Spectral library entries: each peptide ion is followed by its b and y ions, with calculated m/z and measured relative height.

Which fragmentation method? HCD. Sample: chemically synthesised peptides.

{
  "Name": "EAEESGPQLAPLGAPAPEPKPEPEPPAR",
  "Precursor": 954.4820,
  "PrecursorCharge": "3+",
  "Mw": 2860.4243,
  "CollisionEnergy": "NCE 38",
  "mz_values": [172.108, 175.119, 201.087, 246.156, 330.130, 333.682, 343.209, 440.262, 446.730, 459.172, 510.777, 559.304, 666.357, 672.351, 756.396, 791.915, 795.400, 820.426, 892.452, 925.494, 961.013, 1020.547, 1117.600, 1246.643, 1343.695, 1414.733, 1511.785, 1639.844, 1849.981],
  "intensity_values": [0.069, 0.188, 0.258, 0.025, 0.145, 0.039, 0.037, 1.000, 0.069, 0.029, 0.026, 0.105, 0.463, 0.154, 0.325, 0.079, 0.052, 0.063, 0.640, 0.241, 0.049, 0.044, 0.501, 0.039, 0.378, 0.085, 0.521, 0.059, 0.098],
  "annotation": ["y3 2+", "y1", "b2", "y2", "b3", "y6 2+", "y3", "y4", "y8 2+", "b4", "y9 2+", "y10 2+", "y6", "y12 2+", "y14 2+", "y15 2+", "y7", "y16 2+", "y8", "y18 2+", "y19 2+", "y9", "y10", "y11", "y12", "y13", "y14", "y16", "y18"]
}

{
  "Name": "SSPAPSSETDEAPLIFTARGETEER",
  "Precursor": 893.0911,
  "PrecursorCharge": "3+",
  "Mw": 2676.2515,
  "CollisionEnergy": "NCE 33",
  "mz_values": [175.071, 175.119, 272.124, 304.162, 343.161, 534.252, 598.289, 654.831, 720.316, 759.899, 795.418, 859.939, 917.453, 967.976, 1032.498, 1076.014, 1119.530, 1168.056, 1195.570, 1203.575, 1252.101, 1801.849],
  "intensity_values": [0.048, 0.186, 0.128, 0.270, 0.126, 0.073, 0.043, 0.039, 0.071, 0.356, 0.354, 0.569, 0.307, 0.535, 0.247, 0.447, 0.460, 1.000, 0.033, 0.150, 0.050, 0.022],
  "annotation": ["b2", "y1", "b3", "y2", "b4", "y4", "y10 2+", "y11 2+", "y6", "y13 2+", "y14 2+", "y15 2+", "y16 2+", "y17 2+", "y18 2+", "y19 2+", "y20 2+", "y21 2+", "y10", "y22 2+", "y23 2+", "b18"]
}

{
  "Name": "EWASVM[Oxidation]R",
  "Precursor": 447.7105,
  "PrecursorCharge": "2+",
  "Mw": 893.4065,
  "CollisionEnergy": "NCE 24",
  "mz_values": [175.119, 254.631, 290.150, 316.129, 322.154, 383.189, 387.166, 421.223, 508.255, 579.292, 765.371],
  "intensity_values": [0.095, 0.030, 0.180, 0.079, 0.272, 0.045, 0.014, 0.339, 0.851, 1.000, 0.038],
  "annotation": ["y1", "y4 2+", "y5 2+", "b2", "y2", "y6 2+", "b3", "y3", "y4", "y5", "y6"]
}

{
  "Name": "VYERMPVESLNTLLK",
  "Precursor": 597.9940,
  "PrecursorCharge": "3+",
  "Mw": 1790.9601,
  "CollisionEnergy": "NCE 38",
  "mz_values": [147.113, 187.144, 260.197, 263.139, 274.645, 340.165, 373.281, 388.692, 474.329, 548.283, 557.329, 588.372, 679.323, 700.900, 701.456, 765.421, 776.376, 788.488, 846.953, 875.444, 917.530, 1004.487, 1016.599, 1091.519, 1113.651],
  "intensity_values": [0.795, 0.068, 0.711, 0.230, 0.169, 0.193, 0.209, 0.134, 0.266, 0.738, 0.036, 0.481, 1.000, 0.098, 0.220, 0.248, 0.262, 0.469, 0.295, 0.365, 0.470, 0.183, 0.054, 0.093, 0.085],
  "annotation": ["y1", "y3 2+", "y2", "b2", "b4 2+", "b5 2+", "y3", "b6 2+", "y4", "b4", "y10 2+", "y5", "b5", "y12 2+", "y6", "y13 2+", "b6", "y7", "y14 2+", "b7", "y8", "b8", "y9", "b9", "y10"]
}

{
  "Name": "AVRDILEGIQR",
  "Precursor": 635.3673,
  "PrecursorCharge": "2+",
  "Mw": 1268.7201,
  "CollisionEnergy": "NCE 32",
  "mz_values": [171.113, 175.119, 303.178, 327.214, 442.241, 473.283, 550.315, 599.849, 602.326, 668.409, 715.410, 797.452, 828.494, 854.473, 943.521, 967.557, 1095.616],
  "intensity_values": [0.214, 1.000, 0.089, 0.218, 0.301, 0.739, 0.177, 0.060, 0.282, 0.201, 0.465, 0.628, 0.480, 0.529, 0.602, 0.430, 0.410],
  "annotation": ["b2", "y1", "y2", "b3", "b4", "y4", "y9 2+", "y10 2+", "y5", "b6", "y6", "b7", "y7", "b8", "y8", "b9", "b10"]
}

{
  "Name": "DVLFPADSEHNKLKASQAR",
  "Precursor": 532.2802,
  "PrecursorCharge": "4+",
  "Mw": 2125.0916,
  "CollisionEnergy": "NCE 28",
  "mz_values": [175.119, 215.103, 328.187, 330.693, 456.916, 461.247, 475.255, 495.259, 508.304, 518.938, 532.279, 532.284, 551.289, 576.833, 600.311, 638.006, 641.355, 660.379, 671.029, 684.871, 733.867, 742.384, 777.903, 826.429],
  "intensity_values": [0.017, 0.174, 0.077, 0.008, 0.008, 0.009, 0.018, 0.009, 0.008, 0.019, 0.636, 0.636, 1.000, 0.019, 0.308, 0.088, 0.011, 0.018, 0.011, 0.035, 0.007, 0.055, 0.078, 0.183],
  "annotation": ["y1", "b2", "b3", "y6 2+", "y12 3+", "y4", "b4", "y13 3+", "y9 2+", "y14 3+", "b14 3+", "y5", "y15 3+", "y10 2+", "y16 3+", "y17 3+", "y11 2+", "y6", "y18 3+", "y12 2+", "b13 2+", "y13 2+", "y14 2+", "y15 2+"]
}